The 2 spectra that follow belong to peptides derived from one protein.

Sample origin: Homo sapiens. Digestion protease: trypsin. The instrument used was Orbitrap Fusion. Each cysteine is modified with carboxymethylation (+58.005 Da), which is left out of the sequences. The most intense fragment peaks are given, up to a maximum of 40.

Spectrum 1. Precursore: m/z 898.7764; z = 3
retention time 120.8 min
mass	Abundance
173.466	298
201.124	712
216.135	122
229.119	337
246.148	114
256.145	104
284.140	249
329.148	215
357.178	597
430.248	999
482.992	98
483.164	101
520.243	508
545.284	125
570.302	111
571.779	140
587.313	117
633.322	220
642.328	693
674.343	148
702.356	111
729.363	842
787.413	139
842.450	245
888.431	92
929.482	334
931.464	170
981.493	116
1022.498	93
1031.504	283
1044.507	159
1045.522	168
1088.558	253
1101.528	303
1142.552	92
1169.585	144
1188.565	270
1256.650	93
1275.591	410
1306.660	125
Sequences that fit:
- DLQYITVSKEELSSGDSLSPDPWK - 99%
Fragment annotation: 430.248 = y3, 729.363 = y6, 201.124 = a2, 642.328 = y5, 357.178 = b3, 520.243 = b4, 1275.591 = y12, 229.119 = b2, 929.482 = y8, 1101.528 = y10, 1031.504 = y19^2, 1188.565 = y11, 284.140 = int PW, 842.450 = y7, 633.322 = b5, 1044.507 = y9, 1169.585 = y21^2, 1306.660 = b11, 216.135 = int SK, 256.145 = int PW-28, 1022.498 = y19-18^2

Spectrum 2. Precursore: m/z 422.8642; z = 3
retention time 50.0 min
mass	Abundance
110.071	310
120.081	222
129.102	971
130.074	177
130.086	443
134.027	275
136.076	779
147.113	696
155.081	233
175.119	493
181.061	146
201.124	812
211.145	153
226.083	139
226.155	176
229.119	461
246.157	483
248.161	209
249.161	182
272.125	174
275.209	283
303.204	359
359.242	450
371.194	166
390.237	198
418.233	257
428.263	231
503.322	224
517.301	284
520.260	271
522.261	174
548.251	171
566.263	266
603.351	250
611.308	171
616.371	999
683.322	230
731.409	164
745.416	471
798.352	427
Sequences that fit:
- ENPKDYCIAR - 99%
Fragment annotation: 136.076 = Y immonium, 175.119 = y1, 246.157 = y2, 359.242 = y3, 798.352 = y6, 520.260 = y4, 566.263 = b5-18, 683.322 = y5, 226.083 = b2-18

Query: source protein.
Afadin (AFDN, P55196).